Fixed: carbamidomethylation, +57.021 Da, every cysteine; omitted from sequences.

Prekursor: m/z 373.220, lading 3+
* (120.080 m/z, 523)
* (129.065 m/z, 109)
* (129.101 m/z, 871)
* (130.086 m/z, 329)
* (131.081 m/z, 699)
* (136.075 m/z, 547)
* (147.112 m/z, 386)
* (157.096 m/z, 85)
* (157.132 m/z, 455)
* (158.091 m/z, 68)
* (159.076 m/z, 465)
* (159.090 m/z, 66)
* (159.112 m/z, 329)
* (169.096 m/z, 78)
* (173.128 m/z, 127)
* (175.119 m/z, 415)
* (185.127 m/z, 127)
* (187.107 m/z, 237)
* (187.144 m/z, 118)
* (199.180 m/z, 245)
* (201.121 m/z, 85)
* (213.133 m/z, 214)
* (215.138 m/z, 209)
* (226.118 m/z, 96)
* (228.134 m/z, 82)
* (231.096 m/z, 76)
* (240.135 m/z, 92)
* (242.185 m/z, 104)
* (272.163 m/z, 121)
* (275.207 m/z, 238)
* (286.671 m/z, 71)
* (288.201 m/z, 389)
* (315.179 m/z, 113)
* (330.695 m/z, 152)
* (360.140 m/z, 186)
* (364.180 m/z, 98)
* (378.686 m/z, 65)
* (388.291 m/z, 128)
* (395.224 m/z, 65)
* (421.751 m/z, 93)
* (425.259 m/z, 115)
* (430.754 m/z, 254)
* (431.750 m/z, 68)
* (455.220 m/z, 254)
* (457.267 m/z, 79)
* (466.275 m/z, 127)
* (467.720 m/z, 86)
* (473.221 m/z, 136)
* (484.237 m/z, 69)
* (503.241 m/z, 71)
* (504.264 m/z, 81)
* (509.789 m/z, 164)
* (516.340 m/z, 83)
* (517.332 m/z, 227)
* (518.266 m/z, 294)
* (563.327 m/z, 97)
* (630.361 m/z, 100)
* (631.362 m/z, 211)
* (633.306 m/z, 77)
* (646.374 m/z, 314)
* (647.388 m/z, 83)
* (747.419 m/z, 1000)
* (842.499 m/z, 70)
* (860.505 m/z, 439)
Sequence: VSALTEELKK
Confidence: 99%
Mods: none
Formula: C49H88N12O17
Monoisotopic mass: 1116.6390 Da
Share of listed intensity explained: 44%
From protein: LIN-65L (lin-65, Q95XN0)
Position in protein: 357-366
Order taken from the database: none
Fragment assignments: 129.101 = y1-18, 130.086 = y1-17, 147.112 = y1, 159.112 = a2, 169.096 = b2-18, 187.107 = b2, 240.135 = b3-18, 275.207 = y2, 315.179 = y5-17(2+), 360.140 = internal TEE, 388.291 = y3, 421.751 = y7-18(2+), 430.754 = y7(2+), 457.267 = y8-18(2+), 466.275 = y8(2+), 473.221 = internal LTEE, 509.789 = y9(2+), 517.332 = y4, 646.374 = y5, 747.419 = y6, 842.499 = y7-18, 860.505 = y7

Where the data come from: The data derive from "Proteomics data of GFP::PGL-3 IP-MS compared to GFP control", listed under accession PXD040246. Organism of origin: Caenorhabditis elegans. Experimental condition: material: embryos; treatment: heat stress (26 °C); extract: GFP-Trap immunoprecipitation. Protein digestion was performed with trypsin. The fragmentation method was HCD, and the measurements were made on Orbitrap Exploris 480.